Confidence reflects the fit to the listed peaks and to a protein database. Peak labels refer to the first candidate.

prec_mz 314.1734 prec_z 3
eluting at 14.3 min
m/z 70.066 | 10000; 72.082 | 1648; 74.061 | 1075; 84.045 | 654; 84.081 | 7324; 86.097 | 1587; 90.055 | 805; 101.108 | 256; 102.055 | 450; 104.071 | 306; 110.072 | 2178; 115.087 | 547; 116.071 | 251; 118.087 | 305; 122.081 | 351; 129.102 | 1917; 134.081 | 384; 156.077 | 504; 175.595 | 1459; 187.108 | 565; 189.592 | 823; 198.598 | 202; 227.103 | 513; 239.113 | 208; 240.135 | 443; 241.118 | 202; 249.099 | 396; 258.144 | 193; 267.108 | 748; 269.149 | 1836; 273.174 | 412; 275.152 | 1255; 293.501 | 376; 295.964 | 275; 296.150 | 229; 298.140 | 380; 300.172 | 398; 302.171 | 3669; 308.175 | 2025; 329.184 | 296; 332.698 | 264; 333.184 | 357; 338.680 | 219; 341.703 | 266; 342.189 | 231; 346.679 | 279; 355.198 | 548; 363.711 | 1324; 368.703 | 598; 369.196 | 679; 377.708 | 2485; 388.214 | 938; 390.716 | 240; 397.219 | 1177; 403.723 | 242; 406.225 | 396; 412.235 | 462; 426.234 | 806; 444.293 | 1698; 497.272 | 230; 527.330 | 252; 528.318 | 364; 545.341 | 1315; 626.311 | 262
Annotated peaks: y1 +A (90.055); y2 +P (187.108); b2 +KE (258.144); b3 +A (329.184); b6^2 +KPE (342.189); b7^2 +A (377.708); b8^2 +P (426.234); b2-H2O (240.135); b2-NH3 (241.118); b6-H2O^2 (333.184); b7-H2O^2 (368.703); b7-NH3^2 (369.196); a1 (101.108); parent-H2O^3 (308.175); internal-PEA (298.140); internal-KPE (355.198); imm P (70.066); imm E-H2O (84.045); imm K-NH3 (84.081); imm E (102.055)
Call: KEAKPEAPA
Estimated probability: 0.80
Other candidates: KTVGEAPAAP (prob. 0.10)
More than one sequence is compatible with the scan.
Precursor neutral mass: 939.498 Da

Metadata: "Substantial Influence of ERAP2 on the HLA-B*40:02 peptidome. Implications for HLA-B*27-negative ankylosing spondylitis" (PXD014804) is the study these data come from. The material is from Homo sapiens. Recorded for this sample: strain: HMy2.C1R transfected with HLA-B*40:02; material: B lymphoblastoid cells; extract: HLA class I-bound peptides (W6/32 immunoaffinity, acid elution). Prep note: protease digestion skipped. Note that the data were acquired on Q Exactive with HCD fragmentation.